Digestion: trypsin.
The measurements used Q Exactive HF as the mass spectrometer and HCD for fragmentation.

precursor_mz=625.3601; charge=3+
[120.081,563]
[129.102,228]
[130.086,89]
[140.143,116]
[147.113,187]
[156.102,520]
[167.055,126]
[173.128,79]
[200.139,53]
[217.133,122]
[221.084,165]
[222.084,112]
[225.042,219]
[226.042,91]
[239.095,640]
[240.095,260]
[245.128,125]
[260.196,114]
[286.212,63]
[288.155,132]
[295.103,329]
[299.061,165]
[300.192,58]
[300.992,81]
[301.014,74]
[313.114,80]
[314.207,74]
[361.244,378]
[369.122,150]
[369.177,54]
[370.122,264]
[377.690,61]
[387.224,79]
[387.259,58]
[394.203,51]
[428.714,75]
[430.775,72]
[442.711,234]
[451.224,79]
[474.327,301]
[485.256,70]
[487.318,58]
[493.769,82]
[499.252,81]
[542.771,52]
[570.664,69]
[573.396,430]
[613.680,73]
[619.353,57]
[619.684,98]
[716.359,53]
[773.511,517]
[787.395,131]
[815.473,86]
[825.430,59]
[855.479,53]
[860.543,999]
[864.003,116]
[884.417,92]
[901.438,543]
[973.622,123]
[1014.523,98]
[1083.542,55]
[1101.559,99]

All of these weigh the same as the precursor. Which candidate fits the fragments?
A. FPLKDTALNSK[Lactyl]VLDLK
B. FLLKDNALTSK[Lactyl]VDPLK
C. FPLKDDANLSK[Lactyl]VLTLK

Choose C, FPLKDDANLSK[Lactyl]VLTLK.

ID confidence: probable
Fragment annotation: y1 147.113, y2 260.196, y3 361.244, y4 474.327, y5 573.396, y6 773.511, y6++ 387.259, y7 860.543, y7++ 430.775, y8 973.622, y8++ 487.318, y14++ 815.473, y15++ 864.003, b2 245.128, b6 716.359, b7 787.395, b7++ 394.203, b8 901.438, b8++ 451.224, b9 1014.523, b10 1101.559, y1-H2O 129.102, y1-NH3 130.086, b8-NH3 884.417, b8-NH3++ 442.711, b9-NH3++ 499.252, b10-H2O 1083.542, b10-NH3++ 542.771, b15-H2O++ 855.479, a2 217.133, precursor-H2O+++ 619.353, precursor-NH3+++ 619.684, int. SK[Lactyl] 288.155, int. K[Lactyl]V 300.192, int. VLT 314.207, int. SK[Lactyl]V 387.224, Imm-F 120.081